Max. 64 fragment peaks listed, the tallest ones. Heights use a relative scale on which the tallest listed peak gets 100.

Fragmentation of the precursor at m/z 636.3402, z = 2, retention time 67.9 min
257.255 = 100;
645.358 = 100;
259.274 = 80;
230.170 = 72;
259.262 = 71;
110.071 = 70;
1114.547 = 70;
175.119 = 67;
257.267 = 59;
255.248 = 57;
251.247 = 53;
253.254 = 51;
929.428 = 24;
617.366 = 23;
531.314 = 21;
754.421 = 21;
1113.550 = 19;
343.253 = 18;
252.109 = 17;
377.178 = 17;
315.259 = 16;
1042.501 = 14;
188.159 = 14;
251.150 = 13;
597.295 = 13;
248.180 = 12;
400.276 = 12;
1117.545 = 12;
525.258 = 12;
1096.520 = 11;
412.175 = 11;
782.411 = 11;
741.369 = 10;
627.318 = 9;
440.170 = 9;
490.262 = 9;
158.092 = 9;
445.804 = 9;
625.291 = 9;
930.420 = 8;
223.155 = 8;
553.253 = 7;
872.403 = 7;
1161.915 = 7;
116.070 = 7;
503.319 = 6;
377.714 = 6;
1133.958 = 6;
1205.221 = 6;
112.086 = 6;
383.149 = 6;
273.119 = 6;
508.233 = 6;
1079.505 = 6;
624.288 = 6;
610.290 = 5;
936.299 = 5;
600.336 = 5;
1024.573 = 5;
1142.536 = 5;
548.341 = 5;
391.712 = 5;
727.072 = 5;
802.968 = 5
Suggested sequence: (tmt)-LGMNHLSDR (almost certain)
Mods: a TMT 6/10/11-plex tag on the N-terminus
Calculated mass: 1270.6655 Da
Explained intensity: 41%
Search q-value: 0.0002
Fragment ions:
m/z 175.119: y1
m/z 377.178: y3
m/z 490.262: y4
m/z 627.318: y5
m/z 741.369: y6
m/z 872.403: y7
m/z 929.428: y8
m/z 343.253: b1
m/z 400.276: b2
m/z 531.314: b3
m/z 645.358: b4
m/z 782.411: b5
m/z 391.712: b5++
m/z 158.092: y1-NH3
m/z 273.119: y2-NH3
m/z 610.290: y5-NH3
m/z 315.259: a1
m/z 503.319: a3
m/z 617.366: a4
m/z 754.421: a5
m/z 383.149: internal-MNH
m/z 440.170: internal-GMNH
m/z 110.071: immonium H
m/z 112.086: immonium R-NH3
m/z 230.170: cleaved tag

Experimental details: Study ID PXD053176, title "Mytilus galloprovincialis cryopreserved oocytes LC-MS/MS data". The sample was obtained from Mytilus galloprovincialis. Conditions of this sample: material: oocytes; multiplexed conditions: seawater control, DMSO 1.5 M, ethylene glycol 1.5 M, each cryoprotectant with flash freezing or monitored slow freezing; fraction: 7. For digestion, trypsin was used. Note that the instrument was LTQ Orbitrap Elite.